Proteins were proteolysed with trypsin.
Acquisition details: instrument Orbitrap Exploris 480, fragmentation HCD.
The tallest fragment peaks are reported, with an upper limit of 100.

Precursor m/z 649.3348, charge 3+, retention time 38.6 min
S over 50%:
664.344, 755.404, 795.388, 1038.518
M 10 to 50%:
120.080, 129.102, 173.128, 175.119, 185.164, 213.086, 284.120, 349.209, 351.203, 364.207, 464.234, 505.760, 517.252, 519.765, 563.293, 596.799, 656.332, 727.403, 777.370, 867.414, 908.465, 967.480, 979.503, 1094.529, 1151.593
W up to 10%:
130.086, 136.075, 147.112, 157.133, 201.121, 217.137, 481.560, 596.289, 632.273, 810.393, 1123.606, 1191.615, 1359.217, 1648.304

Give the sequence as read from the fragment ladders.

Given a precursor m/z of 649.3348 and a charge of 3+, the neutral mass equals 1944.983 Da.

y ladder as read from the C-terminus, with water plus a proton (19.018) as the base:
y1 147.112: +128.094 = K
y3 349.209: +202.097 = a gap consistent with A + M, or T + T
y4 464.234: +115.025 = D
y5 563.293: +99.059 = V
y6 664.344: +101.051 = T
y7 795.388: +131.044 = M
y8 908.465: +113.077 = L/I
y9 979.503: +71.038 = A
y10 1094.529: +115.026 = D
Remainder from the last y ion to MH+: 851.46 = an unassigned stretch

The b ions, taken from the N-terminus, build up from a proton (1.007):
b ion 656.332: +655.325 = an unassigned stretch
b ion 755.404: +99.072 = V
b ion 967.480: +212.076 = a gap consistent with D + P
b ion 1038.518: +71.038 = A
b ion 1151.593: +113.075 = L/I

Joining the ladders at b 755.404 and y 1094.529: 97.06 = P

What the steps support is [655.325]VPDALMTVD[202.097]K; they leave the rest open. Any L could be I.

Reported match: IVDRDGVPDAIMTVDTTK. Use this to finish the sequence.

Gap 655.325 -> IVDRDG (655.329)
Gap 202.097 -> TT (202.095)
Peptide mass: 1944.983 Da (calculated).

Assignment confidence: 99%
Peak identities:
y1 147.112
y3 349.209
y4 464.234
y5 563.293
y6 664.344
y7 795.388
y8 908.465
y9 979.503
y10 1094.529
y11 1191.615
y11^2 596.289
y16^2 867.414
b6 656.332
b7 755.404
b9 967.480
b10 1038.518
b10^2 519.765
b11 1151.593
y1-H2O 129.102
y1-NH3 130.086
y7-H2O 777.370
a2 185.164
a7 727.403
a11 1123.606
internal TV-CO 173.128
internal TV 201.121
internal PD 213.086
internal PDA 284.120